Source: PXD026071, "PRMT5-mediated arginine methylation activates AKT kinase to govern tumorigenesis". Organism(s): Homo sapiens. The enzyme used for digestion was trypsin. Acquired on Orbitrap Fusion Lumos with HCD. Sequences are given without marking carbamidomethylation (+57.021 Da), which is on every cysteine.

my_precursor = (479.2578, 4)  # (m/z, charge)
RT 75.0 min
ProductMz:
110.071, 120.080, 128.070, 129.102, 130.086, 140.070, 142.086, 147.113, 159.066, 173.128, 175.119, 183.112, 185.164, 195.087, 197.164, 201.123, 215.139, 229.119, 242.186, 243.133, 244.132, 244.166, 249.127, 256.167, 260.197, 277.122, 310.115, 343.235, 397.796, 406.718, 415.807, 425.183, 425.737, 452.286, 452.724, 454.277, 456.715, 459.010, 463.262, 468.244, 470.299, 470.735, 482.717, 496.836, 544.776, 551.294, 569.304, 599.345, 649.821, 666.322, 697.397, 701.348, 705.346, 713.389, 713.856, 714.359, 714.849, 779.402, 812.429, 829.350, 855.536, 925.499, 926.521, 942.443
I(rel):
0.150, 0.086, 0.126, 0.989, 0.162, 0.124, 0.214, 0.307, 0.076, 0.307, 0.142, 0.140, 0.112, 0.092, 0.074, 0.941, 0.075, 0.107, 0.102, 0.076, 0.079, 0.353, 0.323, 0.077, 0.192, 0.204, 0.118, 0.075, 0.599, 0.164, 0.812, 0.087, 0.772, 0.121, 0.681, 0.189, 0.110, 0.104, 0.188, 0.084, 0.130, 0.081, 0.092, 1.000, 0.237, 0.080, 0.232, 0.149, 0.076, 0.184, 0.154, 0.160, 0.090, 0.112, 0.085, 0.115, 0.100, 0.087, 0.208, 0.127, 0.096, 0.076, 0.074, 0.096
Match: DIKLENLM[Dioxidation]LDKDGHIK (45%) or DLKLENLM[Dioxidation]LDKDGHIK (45%)
These differ only by I and L, which have the same mass.
Fragment assignments, assuming the first: immonium H = 110.071, y1-H2O = 129.102, y1-NH3 = 130.086, y1 = 147.113, a2 = 201.123, b2 = 229.119, y2-H2O = 242.186, y2 = 260.197, int. DGH = 310.115, y7++ = 406.718, b4-H2O = 452.286, y4 = 454.277, y8++ = 463.262, b4 = 470.299, y9++ = 544.776, y5-H2O = 551.294, y5 = 569.304, b5 = 599.345, y11-NH3++ = 649.821, y6 = 697.397, b6 = 713.389, y12-H2O++ = 713.856, y12-H2O++ M+1 = 714.359, y13++ = 779.402, y7 = 812.429, y8 = 925.499